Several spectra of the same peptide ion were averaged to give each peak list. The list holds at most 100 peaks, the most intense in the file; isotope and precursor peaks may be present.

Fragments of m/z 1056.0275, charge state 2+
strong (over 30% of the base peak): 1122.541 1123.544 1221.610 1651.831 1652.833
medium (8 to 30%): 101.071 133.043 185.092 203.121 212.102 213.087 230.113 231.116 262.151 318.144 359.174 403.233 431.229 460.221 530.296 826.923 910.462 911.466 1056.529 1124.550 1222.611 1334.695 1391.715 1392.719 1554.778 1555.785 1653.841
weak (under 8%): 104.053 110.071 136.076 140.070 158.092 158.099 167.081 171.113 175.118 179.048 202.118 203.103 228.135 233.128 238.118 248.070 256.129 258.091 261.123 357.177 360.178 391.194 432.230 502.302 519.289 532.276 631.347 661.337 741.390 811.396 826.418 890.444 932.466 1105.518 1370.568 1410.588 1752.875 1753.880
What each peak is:
- y1 +R, 175.118
- y2 +S, 262.151
- y3 +E, 391.194
- y4 +K, 519.289
- y6 +YE, 811.396
- y7 +V, 910.462
- y9 +PD, 1122.541
- y10 +V, 1221.610
- y11 +I, 1334.695
- y12 +G, 1391.715
- y13 +Y, 1554.778
- y14 +P, 1651.831
- y14(2+), 826.418
- y15 +T, 1752.875
- b3 +MVQ, 359.174
- b4 +T, 460.221
- b8, 890.444
- y1-NH3, 158.092
- y9-NH3, 1105.518
- y16-NH3(2+), 932.466
- a2, 203.121
- a4, 432.230
- internal GI, 171.113
- internal PD-CO, 185.092
- internal QT-CO, 202.118
- internal QT-H2O, 212.102
- internal PD, 213.087
- internal VQ, 228.135
- internal QT, 230.113
- internal PY-CO, 233.128
- internal PY, 261.123
- internal PYG, 318.144
- internal PYGI, 431.229
- internal PYGIV, 530.296
- immonium Q, 101.071
- immonium M, 104.053
- immonium Y, 136.076
- b3+i, 360.178
- y14(2+)+i, 826.923
- y7+i, 911.466
- y9+i, 1123.544
- y9+2i, 1124.550
- y10+i, 1222.611
- y12+i, 1392.719
- y13+i, 1555.785
- y14+i, 1652.833
- y14+2i, 1653.841
- y15+i, 1753.880
Proposed sequence: MVQTPYGIVPDVYEKESR - almost certain
Modifications: none; Theoretical neutral mass: 2110.0405 Da; Explained intensity: 88%; Bond coverage: 13 of 17; Species: Homo sapiens

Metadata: Sample organism: Homo sapiens. Which fragmentation method? HCD.